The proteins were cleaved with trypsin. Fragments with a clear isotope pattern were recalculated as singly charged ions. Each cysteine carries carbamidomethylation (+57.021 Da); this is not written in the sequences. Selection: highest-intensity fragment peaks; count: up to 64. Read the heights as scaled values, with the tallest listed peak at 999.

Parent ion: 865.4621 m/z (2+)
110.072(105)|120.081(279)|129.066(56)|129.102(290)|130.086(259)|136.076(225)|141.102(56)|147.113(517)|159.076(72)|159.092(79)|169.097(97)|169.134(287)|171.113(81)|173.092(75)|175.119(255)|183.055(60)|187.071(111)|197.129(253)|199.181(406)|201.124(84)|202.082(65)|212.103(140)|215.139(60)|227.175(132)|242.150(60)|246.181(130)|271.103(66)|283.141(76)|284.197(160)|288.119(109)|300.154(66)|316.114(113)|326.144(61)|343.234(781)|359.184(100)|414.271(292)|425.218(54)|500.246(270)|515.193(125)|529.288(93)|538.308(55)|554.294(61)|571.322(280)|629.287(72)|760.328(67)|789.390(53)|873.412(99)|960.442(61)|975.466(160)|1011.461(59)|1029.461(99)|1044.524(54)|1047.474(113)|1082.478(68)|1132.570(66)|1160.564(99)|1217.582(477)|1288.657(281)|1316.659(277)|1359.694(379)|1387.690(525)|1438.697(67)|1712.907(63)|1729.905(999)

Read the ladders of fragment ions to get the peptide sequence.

Precursor: m/z 865.4621; charge: 2+; neutral mass: 1728.910 Da.

The y ions, taken from the C-terminus, build up from water plus a proton (19.018):
y1 147.113: +128.095 = K
y2 246.181: +99.068 = V
y3 343.234: +97.053 = P
y4 414.271: +71.037 = A
Delta mass, final y ion to intact peptide (MH+): 1315.65 = an unread stretch

b series (read from the N-terminus; start 1.007, a proton):
b(n) 500.246: +499.239 = an unread stretch
b(n) 629.287: +129.041 = E
b(n) 760.328: +131.041 = M
b(n) 873.412: +113.084 = L/I
b(n) 960.442: +87.030 = S
b(n) 1047.474: +87.032 = S
b(n) 1160.564: +113.090 = L/I
b(n) 1217.582: +57.018 = G
b(n) 1316.659: +99.077 = V
b(n) 1387.690: +71.031 = A
Between the last b ion and the whole peptide (MH+ - H2O): 324.22 = an unread stretch

Partial sequence: [499.239]EMLSSLGVAPVK. Each L may be isoleucine.

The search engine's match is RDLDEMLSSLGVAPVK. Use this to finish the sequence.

RDLD weighs 499.239, for the gap of 499.239.
The whole peptide comes to 1728.908 Da, against 1728.910 measured.

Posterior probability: 99%
Annotated peaks: y1-H2O at 129.102; y1-NH3 at 130.086; y1 at 147.113; y2 at 246.181; y3 at 343.234; y4 at 414.271; b4 at 500.246; b5 at 629.287; b6 at 760.328; b7 at 873.412; b8 at 960.442; b9-H2O at 1029.461; b9 at 1047.474; a10 at 1132.570; b10 at 1160.564; b11 at 1217.582; a12 at 1288.657; b12 at 1316.659; a13 at 1359.694; b13 at 1387.690; prec at 1729.905